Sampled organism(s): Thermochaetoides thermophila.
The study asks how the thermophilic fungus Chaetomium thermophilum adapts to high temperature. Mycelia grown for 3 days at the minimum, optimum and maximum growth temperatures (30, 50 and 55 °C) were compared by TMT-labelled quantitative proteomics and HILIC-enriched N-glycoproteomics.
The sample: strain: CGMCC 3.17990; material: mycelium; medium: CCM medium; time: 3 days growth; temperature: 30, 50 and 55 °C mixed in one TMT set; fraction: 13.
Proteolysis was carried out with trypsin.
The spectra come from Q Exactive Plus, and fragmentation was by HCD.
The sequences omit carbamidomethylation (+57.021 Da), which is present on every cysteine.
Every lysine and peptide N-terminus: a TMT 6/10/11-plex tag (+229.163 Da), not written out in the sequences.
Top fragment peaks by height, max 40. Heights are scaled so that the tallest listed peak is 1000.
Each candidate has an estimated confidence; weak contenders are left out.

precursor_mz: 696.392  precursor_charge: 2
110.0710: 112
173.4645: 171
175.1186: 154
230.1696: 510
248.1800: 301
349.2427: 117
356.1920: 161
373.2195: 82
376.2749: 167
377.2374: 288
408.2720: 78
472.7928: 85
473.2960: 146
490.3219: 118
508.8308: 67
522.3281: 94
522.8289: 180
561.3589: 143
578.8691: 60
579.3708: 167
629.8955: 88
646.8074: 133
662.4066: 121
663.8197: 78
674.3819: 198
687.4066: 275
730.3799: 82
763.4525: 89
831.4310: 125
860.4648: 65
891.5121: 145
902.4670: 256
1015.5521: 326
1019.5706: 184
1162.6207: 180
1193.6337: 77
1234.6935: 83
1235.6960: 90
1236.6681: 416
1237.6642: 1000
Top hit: FLATTQQPTR
Est. probability: 99%
Chemical formula: C59[13C]4H103N16[15N]O18 | Theoretical neutral mass: 1390.7772 Da | Intensity explained: 40% | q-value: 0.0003 | Protein: Uncharacterized protein (CTHT_0054120, G0SBM6) | Residues: 36-45 | Protein's organism: Chaetomium thermophilum | Order not shown by the fragments: P8-T9
Annotated peaks: 175.1186 is y1; 230.1696 is whole tag; 349.2427 is a1; 356.1920 is y3-NH3; 373.2195 is y3; 377.2374 is b1; 490.3219 is b2; 561.3589 is b3; 662.4066 is b4; 730.3799 is y6; 763.4525 is b5; 831.4310 is y7; 891.5121 is b6; 902.4670 is y8; 1015.5521 is y9; 1019.5706 is b7